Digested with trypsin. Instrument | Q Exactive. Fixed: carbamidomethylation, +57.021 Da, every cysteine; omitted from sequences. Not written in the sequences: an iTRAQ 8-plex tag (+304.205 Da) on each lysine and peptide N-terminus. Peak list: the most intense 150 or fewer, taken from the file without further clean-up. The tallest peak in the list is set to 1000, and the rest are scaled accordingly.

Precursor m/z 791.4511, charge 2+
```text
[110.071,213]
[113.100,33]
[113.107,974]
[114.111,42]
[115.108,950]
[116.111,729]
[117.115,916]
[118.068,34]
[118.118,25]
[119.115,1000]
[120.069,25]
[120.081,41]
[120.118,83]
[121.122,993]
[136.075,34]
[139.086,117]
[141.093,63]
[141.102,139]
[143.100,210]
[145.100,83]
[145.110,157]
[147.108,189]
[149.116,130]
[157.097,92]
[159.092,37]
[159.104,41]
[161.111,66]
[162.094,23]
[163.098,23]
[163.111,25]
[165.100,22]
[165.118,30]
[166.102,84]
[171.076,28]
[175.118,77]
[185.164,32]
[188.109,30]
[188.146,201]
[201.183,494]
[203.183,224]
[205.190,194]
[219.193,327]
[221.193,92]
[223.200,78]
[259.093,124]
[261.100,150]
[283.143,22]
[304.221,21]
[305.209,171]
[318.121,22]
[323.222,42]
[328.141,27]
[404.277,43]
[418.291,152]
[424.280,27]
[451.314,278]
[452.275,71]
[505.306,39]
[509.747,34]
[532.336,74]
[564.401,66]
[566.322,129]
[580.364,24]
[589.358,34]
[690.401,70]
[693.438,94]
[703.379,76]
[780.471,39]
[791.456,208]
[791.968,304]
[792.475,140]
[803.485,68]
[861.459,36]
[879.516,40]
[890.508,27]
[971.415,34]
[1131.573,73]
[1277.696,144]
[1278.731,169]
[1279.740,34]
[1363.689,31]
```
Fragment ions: 110.071 immonium H, 113.107 reporter, 114.111 reporter, 115.108 reporter, 116.111 reporter, 117.115 reporter, 118.118 reporter, 119.115 reporter, 120.118 reporter, 121.122 reporter, 159.092 immonium W, 305.209 tag ion, 424.280 a_1+, 451.314 y_1+, 452.275 b_1+, 509.747 b_5++, 564.401 y_2+, 566.322 b_2+, 693.438 y_3+, 703.379 b_3+, 879.516 y_4+, 1131.573 b_6+
First choice: FNHWELK
Posterior probability: 98%
Mods: only the fixed ones
Elemental formula: C61[13C]14H112N18[15N]2O17
Error: -3.0 ppm
Share of listed intensity explained: 56%
Bonds covered: 6 of 6
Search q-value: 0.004